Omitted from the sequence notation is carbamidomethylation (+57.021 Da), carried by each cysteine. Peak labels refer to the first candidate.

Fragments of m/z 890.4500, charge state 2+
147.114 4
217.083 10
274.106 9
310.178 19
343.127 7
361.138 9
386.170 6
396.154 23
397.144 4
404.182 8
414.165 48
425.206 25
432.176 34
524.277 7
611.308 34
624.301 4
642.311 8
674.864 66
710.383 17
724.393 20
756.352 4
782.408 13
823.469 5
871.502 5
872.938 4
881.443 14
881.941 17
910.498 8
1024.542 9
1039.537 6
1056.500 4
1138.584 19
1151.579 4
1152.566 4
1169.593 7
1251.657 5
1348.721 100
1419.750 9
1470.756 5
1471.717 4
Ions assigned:
- 147.114: y1
- 217.083: b2
- 274.106: b3
- 310.178: y2
- 343.127: b4-18
- 361.138: b4
- 404.182: a5
- 414.165: b5-18
- 425.206: y3
- 432.176: b5
- 524.277: y4
- 611.308: y5
- 624.301: b7-18
- 642.311: b7
- 674.864: y12^2
- 710.383: y13^2
- 724.393: y6
- 756.352: b8
- 782.408: y15^2
- 823.469: y7
- 881.443: precursor-18^2
- 881.941: precursor-17^2
- 910.498: y8
- 1024.542: y9
- 1056.500: b11
- 1138.584: y10
- 1151.579: b12-18
- 1152.566: b12-17
- 1169.593: b12
- 1251.657: y11
- 1348.721: y12
- 1419.750: y13
Assignment: SEGSAPINNSVISVDYK (0.99)
Modifications: none
Monoisotopic mass: 1778.8687 Da
Explained intensity: 91%
Backbone bonds with an ion: 15 of 16
Observed mass: 1778.885 Da

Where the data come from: The biological material was derived from Homo sapiens. Peptides were fragmented with HCD.